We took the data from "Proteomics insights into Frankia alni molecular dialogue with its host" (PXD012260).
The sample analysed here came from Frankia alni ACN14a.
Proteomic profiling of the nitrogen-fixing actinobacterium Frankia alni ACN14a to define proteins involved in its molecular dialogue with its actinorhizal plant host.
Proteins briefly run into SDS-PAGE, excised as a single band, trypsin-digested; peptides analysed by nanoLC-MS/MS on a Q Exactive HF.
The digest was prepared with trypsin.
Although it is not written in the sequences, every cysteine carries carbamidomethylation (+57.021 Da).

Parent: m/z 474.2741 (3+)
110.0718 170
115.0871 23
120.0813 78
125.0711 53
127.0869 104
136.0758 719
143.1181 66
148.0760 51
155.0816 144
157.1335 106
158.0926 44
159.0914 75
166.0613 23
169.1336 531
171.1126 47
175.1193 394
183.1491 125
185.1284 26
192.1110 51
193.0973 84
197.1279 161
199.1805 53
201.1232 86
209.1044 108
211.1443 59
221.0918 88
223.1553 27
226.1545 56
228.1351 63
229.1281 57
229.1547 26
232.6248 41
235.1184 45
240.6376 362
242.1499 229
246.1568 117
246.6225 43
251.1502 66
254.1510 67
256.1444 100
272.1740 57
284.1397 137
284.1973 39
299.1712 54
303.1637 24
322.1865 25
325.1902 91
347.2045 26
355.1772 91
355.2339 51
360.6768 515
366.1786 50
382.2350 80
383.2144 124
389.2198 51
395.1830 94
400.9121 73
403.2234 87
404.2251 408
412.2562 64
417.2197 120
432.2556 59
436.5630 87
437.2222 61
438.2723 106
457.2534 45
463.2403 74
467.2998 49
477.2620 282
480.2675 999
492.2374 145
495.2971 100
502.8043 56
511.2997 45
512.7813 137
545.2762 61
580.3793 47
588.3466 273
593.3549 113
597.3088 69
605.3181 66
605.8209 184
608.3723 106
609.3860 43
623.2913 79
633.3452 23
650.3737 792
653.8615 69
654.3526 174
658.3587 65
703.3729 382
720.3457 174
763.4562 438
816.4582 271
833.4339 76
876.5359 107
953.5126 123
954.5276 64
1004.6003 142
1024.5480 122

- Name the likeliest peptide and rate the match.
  {"YGPVGAILGLPHAR": "99%"}

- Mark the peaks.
  110.0718 is imm. H | 136.0758 is imm. Y | 158.0926 is y1-NH3 | 175.1193 is y1 | 192.1110 is y3^2 | 193.0973 is a2 | 221.0918 is b2 | 228.1351 is VGA internal | 229.1281 is y2-NH3 | 240.6376 is y4^2 | 242.1499 is GAI internal | 246.1568 is y2 | 254.1510 is GPV internal | 284.1973 is ILG internal | 355.2339 is GAIL internal | 382.2350 is y7^2 | 383.2144 is y3 | 389.2198 is a4 | 400.9121 is y12^3 | 417.2197 is b4 | 438.2723 is PVGAI internal | 463.2403 is y4-NH3 | 480.2675 is y4 | 502.8043 is y10^2 | 545.2762 is b6 | 593.3549 is y5 | 633.3452 is y6-NH3 | 650.3737 is y6 | 658.3587 is b7 | 763.4562 is y7 | 876.5359 is y8 | 1004.6003 is y10
Likely also present: LPWAHLDIAGTAR [z=3] - 211.1443 is b2 | 347.2045 is y3 | 404.2251 is y4 | 588.3466 is y6 | 605.3181 is b5 | 703.3729 is y7 | 816.4582 is y8 | 833.4339 is b7 | 953.5126 is y9 | 1024.5480 is y10